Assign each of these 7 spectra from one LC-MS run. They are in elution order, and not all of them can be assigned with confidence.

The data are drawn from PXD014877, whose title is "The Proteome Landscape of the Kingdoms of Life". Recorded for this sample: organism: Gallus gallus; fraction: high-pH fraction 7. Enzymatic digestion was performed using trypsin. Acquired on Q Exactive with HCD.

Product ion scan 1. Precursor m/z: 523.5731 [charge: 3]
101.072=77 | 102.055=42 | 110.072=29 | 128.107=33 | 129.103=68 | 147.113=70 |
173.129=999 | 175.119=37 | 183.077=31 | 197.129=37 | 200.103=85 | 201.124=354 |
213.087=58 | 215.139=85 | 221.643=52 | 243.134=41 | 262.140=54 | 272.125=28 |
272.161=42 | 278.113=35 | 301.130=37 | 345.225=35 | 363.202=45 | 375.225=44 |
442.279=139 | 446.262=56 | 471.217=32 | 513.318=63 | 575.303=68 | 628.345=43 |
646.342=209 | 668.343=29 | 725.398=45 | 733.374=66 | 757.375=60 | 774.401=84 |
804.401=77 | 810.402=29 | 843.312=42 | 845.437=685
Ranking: {"SSDEHGTEPDAPGLR picked at isotope +1": "very likely, 90%"}
Modified residues: none | Bonds covered: 6 of 14
Peaks accounted for:
102.055: imm(E)
110.072: imm(H)
175.119: y1
221.643: y4 2+
345.225: y3
363.202: y7 2+
442.279: y4
513.318: y5
628.345: y6
725.398: y7
843.312: b8

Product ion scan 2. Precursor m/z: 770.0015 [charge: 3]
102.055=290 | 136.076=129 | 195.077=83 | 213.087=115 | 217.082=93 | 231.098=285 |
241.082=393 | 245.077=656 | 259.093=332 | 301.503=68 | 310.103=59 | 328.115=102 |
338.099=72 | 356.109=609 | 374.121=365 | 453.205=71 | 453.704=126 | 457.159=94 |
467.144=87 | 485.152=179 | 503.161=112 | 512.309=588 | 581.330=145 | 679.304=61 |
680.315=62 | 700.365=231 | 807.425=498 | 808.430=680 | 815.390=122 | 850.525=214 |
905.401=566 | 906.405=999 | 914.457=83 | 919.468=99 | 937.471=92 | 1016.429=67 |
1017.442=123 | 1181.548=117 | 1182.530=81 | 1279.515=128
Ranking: {"ETDYPAGEEGSQEVDPNQVDK picked at isotope +1": "toss-up, 60%", "none of these": "toss-up, 40%"}
Peaks accounted for:
102.055: a1
136.076: imm(Y)
213.087: b2-H2O
231.098: b2
328.115: b3-H2O
700.365: y6
815.390: y7
914.457: y8

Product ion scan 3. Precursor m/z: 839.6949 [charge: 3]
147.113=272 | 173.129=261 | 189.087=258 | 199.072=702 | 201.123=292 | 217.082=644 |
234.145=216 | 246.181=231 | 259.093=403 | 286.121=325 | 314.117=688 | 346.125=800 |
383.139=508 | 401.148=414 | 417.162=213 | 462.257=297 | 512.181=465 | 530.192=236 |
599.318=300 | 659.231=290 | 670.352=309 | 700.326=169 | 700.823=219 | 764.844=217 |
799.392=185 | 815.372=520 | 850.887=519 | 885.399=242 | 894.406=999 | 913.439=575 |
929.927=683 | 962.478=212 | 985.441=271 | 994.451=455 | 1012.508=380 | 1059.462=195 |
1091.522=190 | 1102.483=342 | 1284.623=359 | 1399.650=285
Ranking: {"C(+39.99)AVSEEASATEDGSQVNEAHSEVK": "likely, 70%", "none of these": "long shot, 30%"}
Peaks accounted for:
147.113: y1
189.087: SE-CO internal
199.072: SE-H2O internal
217.082: SE internal
246.181: y2
259.093: EE internal
286.121: a3
314.117: b3
346.125: SEE internal
383.139: b4-H2O
401.148: b4
417.162: SEEA internal
462.257: y4
512.181: b5-H2O
530.192: b5
599.318: y5
659.231: b6
670.352: y6
700.326: y13 2+
700.823: y13 2+ 13C
764.844: y14 2+
799.392: y7
815.372: y15 2+
850.887: y16 2+
885.399: y17-H2O 2+
894.406: y17 2+
913.439: y8
929.927: y18 2+
985.441: y19-H2O 2+
994.451: y19 2+
1012.508: y9
1102.483: y21 2+
1284.623: y12
1399.650: y13

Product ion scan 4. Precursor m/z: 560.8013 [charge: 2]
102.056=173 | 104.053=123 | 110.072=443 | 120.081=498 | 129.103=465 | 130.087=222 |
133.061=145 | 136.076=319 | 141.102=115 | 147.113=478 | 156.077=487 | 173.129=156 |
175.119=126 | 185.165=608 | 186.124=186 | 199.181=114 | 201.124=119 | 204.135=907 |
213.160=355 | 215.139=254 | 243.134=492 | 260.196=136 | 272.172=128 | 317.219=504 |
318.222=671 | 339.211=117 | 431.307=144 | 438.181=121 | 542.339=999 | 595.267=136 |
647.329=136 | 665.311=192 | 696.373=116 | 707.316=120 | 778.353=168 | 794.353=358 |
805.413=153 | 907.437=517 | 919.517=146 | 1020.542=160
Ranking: {"VLIENLC(+57.02)MK picked at isotope +1": "near certain, 99%"}
Modified residues: carbamidomethylation on C7 | Bonds covered: 5 of 8
Peaks accounted for:
102.056: imm(E)
104.053: imm(M)
129.103: y1-H2O
130.087: y1-NH3
147.113: y1
185.165: a2
213.160: b2
438.181: y3
665.311: y5
794.353: y6
907.437: y7

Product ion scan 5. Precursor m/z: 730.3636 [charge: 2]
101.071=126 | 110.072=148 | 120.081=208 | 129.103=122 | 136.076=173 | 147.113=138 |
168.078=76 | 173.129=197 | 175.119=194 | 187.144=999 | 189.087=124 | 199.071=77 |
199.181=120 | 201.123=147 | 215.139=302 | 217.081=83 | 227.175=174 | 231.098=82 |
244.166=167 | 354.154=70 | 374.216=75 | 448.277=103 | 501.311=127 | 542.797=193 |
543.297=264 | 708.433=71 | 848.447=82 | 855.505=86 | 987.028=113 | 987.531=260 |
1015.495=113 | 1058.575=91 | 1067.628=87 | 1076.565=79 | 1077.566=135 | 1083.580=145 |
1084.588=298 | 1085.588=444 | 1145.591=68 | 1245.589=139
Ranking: {"TITEYTC(+57.02)SFLPK": "long shot, 30%", "TLTEYTC(+57.02)SFIPK": "long shot, 30%", "none of these": "toss-up, 40%"}
The I/L forms fit the peaks equally well.
Peaks accounted for (best match):
120.081: imm(F)
129.103: y1-H2O
136.076: imm(Y)
147.113: y1
187.144: a2
215.139: b2
244.166: y2
1015.495: y8
1245.589: y10

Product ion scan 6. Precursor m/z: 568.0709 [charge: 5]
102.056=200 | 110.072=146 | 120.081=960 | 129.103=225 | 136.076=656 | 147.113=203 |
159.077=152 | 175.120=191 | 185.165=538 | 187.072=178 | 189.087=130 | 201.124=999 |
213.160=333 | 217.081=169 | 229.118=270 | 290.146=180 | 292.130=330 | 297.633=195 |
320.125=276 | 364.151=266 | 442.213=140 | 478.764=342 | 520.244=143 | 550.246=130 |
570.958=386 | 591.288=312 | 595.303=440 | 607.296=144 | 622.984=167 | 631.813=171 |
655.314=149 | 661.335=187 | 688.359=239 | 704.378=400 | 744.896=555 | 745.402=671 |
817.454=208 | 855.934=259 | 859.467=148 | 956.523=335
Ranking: {"TDFFTGGEDGVAEK(+57.02)LITDSFNHHNK": "long shot, 30%", "none of these": "likely, 70%"}
Peaks accounted for:
102.056: imm(E)
110.072: imm(H)
120.081: imm(F)
129.103: y1-H2O
147.113: y1
189.087: a2
217.081: b2
364.151: b3
442.213: y7 2+
550.246: y9 2+
570.958: y14 3+
622.984: y16 3+
661.335: y17 3+
855.934: y14 2+

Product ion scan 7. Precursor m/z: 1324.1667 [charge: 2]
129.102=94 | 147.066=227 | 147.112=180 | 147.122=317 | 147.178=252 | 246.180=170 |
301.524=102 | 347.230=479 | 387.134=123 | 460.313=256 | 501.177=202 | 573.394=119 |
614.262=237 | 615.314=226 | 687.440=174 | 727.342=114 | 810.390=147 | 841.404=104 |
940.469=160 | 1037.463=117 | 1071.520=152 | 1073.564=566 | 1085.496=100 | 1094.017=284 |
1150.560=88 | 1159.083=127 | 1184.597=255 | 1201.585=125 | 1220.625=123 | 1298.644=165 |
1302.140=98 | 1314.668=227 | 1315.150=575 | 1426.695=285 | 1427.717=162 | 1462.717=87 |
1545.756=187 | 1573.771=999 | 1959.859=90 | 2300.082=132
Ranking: {"LSEERPEVMLNQFPC(+57.02)ENLLTVK picked at isotope +1": "near certain, 99%"}
Modified residues: carbamidomethylation on C15 | Bonds covered: 15 of 21
Peaks accounted for:
129.102: y1-H2O
147.112: y1
246.180: y2
347.230: y3
387.134: PC(+57.02)E internal
460.313: y4
501.177: PC(+57.02)EN internal
573.394: y5
614.262: PC(+57.02)ENL internal
615.314: b5
687.440: y6
727.342: PC(+57.02)ENLL internal
841.404: b7
940.469: b8
1037.463: b17 2+
1071.520: b9
1073.564: y9
1085.496: b18-NH3 2+
1094.017: b18 2+
1150.560: b19 2+
1159.083: y19 2+
1184.597: b10
1220.625: y10
1298.644: b11
1314.668: p-H2O 2+
1315.150: p-NH3 2+
1426.695: b12
1462.717: y12
1573.771: b13
1959.859: b16
2300.082: b19